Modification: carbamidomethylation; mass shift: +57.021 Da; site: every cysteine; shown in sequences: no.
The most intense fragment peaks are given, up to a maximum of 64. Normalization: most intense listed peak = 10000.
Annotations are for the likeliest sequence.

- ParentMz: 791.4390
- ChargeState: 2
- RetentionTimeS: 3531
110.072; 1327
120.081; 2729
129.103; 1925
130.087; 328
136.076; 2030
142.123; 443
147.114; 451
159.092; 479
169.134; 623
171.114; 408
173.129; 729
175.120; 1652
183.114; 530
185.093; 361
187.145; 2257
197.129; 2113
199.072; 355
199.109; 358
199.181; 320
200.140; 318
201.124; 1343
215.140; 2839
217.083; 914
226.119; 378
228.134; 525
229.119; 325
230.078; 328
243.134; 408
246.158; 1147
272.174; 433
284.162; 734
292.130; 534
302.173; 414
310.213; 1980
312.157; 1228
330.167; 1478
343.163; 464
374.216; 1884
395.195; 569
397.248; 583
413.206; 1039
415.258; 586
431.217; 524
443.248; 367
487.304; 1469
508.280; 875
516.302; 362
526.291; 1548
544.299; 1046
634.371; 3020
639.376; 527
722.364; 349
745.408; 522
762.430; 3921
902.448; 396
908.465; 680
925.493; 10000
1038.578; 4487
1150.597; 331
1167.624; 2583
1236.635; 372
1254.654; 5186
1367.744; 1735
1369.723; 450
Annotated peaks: 175.12: y1; 246.16: y2; 374.22: y3; 487.30: y4; 634.37: y5; 762.43: y6; 925.49: y7; 1038.58: y8; 1167.62: y9; 1254.65: y10; 1367.74: y11; 215.14: b2; 415.26: b4; 544.30: b5; 745.41: y6-NH3; 908.47: y7-NH3; 1150.60: y9-NH3; 1236.64: y10-H2O; 197.13: b2-H2O; 310.21: b3-H2O; 397.25: b4-H2O; 526.29: b5-H2O; 639.38: b6-H2O; 187.15: a2; 516.30: a5; 173.13: LS-CO internal; 183.11: LS-H2O internal; 199.07: SE-H2O internal; 201.12: LS internal; 217.08: SE internal; 243.13: EI internal; 284.16: TLS-H2O internal; 292.13: YQ internal; 302.17: TLS internal; 312.16: LSE-H2O internal; 330.17: LSE internal; 431.22: TLSE internal; 120.08: Imm-F; 136.08: Imm-Y
Possible peptides:
1) LTLSEIYQFLQAR (confidence 99%)
Mass error: +4.6 ppm
Organism: Homo sapiens
Measured neutral mass: 1580.863 Da
Stretches of unproven order: L1-T2

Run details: The sample comes from Homo sapiens. Digestion was done with trypsin. Peptide fragmentation: HCD.